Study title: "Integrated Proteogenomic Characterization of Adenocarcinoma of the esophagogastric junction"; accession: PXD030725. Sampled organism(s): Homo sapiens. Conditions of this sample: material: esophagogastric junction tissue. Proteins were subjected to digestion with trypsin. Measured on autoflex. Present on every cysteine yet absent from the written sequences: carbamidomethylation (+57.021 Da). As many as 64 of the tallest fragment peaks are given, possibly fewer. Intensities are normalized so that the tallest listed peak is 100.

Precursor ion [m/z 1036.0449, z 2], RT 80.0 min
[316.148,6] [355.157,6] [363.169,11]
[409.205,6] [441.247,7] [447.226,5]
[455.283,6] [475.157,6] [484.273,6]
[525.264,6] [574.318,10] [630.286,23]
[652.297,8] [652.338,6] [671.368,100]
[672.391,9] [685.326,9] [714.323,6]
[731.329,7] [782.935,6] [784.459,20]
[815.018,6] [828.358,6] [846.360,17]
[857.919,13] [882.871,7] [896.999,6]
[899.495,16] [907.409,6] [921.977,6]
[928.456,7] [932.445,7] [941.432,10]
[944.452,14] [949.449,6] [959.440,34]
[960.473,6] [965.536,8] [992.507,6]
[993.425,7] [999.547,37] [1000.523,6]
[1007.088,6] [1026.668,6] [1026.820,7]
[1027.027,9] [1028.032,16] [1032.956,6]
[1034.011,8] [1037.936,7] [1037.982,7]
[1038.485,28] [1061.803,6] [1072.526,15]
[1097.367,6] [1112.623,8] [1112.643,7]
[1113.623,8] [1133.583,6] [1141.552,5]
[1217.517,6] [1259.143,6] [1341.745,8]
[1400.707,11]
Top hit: IDSQWTDLLTNIPAVQEK, 99%
Modified residues: none
Formula: C92H147N23O31
Theoretical neutral mass: 2070.0633 Da
Precursor error: +5.7 ppm
Share of listed intensity explained: 48%
Backbone bonds with an ion: 10 of 17
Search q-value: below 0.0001
Source protein: Nesprin-1 (SYNE1, Q8NF91)
Position in protein: 6884-6901
Measured neutral mass: 2070.075 Da
Order not fixed by the main ion series: I1-D2, Q4-W5, T10-N11, A14-K18
Fragment assignments: 574.318 y5, 671.368 y6, 784.459 y7, 999.547 y9, 1112.623 y10, 921.977 y16 2+, 316.148 b3, 630.286 b5, 731.329 b6, 846.360 b7, 959.440 b8, 1072.526 b9, 1400.707 b12, 828.358 b7-H2O, 941.432 b8-H2O, 1027.027 prec-H2O 2+, 525.264 internal PAVQE, 1113.623 y10 isotope